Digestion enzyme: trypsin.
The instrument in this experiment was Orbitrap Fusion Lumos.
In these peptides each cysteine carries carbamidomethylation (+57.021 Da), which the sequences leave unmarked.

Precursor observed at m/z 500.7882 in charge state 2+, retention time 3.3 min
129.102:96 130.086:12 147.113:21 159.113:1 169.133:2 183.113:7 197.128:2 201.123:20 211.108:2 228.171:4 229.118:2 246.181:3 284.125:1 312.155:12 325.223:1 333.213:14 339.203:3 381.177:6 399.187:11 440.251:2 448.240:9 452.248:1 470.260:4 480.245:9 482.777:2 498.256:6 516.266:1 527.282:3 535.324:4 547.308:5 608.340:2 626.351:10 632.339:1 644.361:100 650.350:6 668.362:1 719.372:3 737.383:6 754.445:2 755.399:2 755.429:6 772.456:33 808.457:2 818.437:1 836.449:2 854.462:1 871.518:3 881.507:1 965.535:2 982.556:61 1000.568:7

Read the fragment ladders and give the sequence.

Neutral precursor mass: 999.562 Da, from m/z 500.7882 at charge 2+.

The y ladder begins at 19.018 (water plus a proton) and is read from the C-terminus:
y1 147.113: +128.095 = K
y2 246.181: +99.068 = V
y3 333.213: +87.032 = S
y4 448.240: +115.027 = D
y5 547.308: +99.068 = V
y6 644.361: +97.053 = P
y7 772.456: +128.095 = K
y8 871.518: +99.062 = V
Intact peptide (MH+) less the final y ion: 129.05 = E

b ladder, starting at 1.007 for a proton, read from the N-terminus:
b2 229.118: +228.111 = maybe D + L/I, or E + V, or M + P; order not shown
b(n) 668.362: +439.244 = unidentified residues
b(n) 755.399: +87.037 = S
b(n) 854.462: +99.063 = V
The gap from the last b ion to the whole peptide (MH+, less water) is 128.10, which corresponds to K

The matched peptide is EVKPVDSVK, calculated mass 999.560 Da.

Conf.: 99%
Peaks accounted for: {"y1": 147.113, "y2": 246.181, "y3": 333.213, "y4": 448.240, "y5": 547.308, "y6": 644.361, "y7": 772.456, "y8": 871.518, "b2": 229.118, "b6": 668.362, "b7": 755.399, "b8": 854.462, "y1-H2O": 129.102, "y1-NH3": 130.086, "y2-H2O": 228.171, "y6-H2O": 626.351, "y7-H2O": 754.445, "y7-NH3": 755.429, "b2-H2O": 211.108, "b3-H2O": 339.203, "b5-H2O": 535.324, "b6-H2O": 650.350, "b7-H2O": 737.383, "b8-H2O": 836.449, "a2": 201.123, "prec": 1000.568, "int. PV-CO": 169.133, "int. PV": 197.128, "int. PVD": 312.155, "int. VKP": 325.223, "int. PVDS": 399.187, "int. KPVD": 440.251, "int. PVDSV": 498.256}